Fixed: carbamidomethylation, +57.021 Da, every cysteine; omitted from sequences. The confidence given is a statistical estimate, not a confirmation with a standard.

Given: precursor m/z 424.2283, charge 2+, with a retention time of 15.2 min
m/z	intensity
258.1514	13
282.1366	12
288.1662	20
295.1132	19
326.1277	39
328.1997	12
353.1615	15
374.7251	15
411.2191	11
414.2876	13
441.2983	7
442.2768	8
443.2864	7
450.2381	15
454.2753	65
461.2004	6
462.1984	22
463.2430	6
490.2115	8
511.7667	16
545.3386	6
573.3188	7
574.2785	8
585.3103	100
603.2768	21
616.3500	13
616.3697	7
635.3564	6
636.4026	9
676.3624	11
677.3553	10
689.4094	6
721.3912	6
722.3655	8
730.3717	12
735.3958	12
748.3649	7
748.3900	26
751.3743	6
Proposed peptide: VYMGHLK (0.90)
Precursor mass error: -0.2 ppm | Explained intensity: 38% | Cleavages seen: 3 of 6 | Organism: Caulobacter vibrioides | Order taken from the database: G4-K7
Annotated peaks: 326.1277 int(MGH); 454.2753 y4+; 585.3103 y5+; 748.3900 y6+

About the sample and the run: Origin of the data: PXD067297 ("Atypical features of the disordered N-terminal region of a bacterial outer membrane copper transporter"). Organism of origin: Caulobacter vibrioides NA1000. Digestion enzyme: trypsin. The instrument used was timsTOF Pro.